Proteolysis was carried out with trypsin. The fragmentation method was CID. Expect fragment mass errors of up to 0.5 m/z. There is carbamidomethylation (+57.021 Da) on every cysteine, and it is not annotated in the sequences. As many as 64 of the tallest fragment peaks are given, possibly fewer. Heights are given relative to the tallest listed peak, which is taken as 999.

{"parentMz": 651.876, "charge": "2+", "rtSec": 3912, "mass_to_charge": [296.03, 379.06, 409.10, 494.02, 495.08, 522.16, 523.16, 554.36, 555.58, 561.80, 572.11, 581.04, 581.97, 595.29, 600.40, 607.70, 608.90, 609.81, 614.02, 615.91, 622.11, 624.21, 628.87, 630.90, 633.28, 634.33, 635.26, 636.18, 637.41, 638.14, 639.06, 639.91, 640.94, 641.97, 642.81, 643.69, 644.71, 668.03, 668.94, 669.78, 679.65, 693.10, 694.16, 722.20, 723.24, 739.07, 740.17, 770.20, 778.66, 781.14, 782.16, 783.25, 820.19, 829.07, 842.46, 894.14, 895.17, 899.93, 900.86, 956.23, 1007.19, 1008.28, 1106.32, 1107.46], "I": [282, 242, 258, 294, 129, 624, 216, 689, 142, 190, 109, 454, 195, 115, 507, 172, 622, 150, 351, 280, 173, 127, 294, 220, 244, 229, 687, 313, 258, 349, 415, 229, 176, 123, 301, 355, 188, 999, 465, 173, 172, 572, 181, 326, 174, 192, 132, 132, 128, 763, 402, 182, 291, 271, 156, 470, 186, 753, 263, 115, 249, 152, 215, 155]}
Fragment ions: b3 (296.03), y3 (379.06), b4 (409.10), y4 (494.02), y4 13C (495.08), b5 (522.16), b5 13C (523.16), y5 (581.04), y5 13C (581.97), b6 (635.26), b6 13C (636.18), precursor-18(2+) (642.81), precursor-17(2+) (643.69), y6 (668.03), y6 13C (668.94), b7 (722.20), b7 13C (723.24), y7 (781.14), y7 13C (782.16), y8 (894.14), y8 13C (895.17), y10 (1106.32), y10 13C (1107.46)
Matches:
* PVVILISSDGFR (0.50)
* PVVLLISSDGFR (0.50)
Measured neutral mass: 1301.737 Da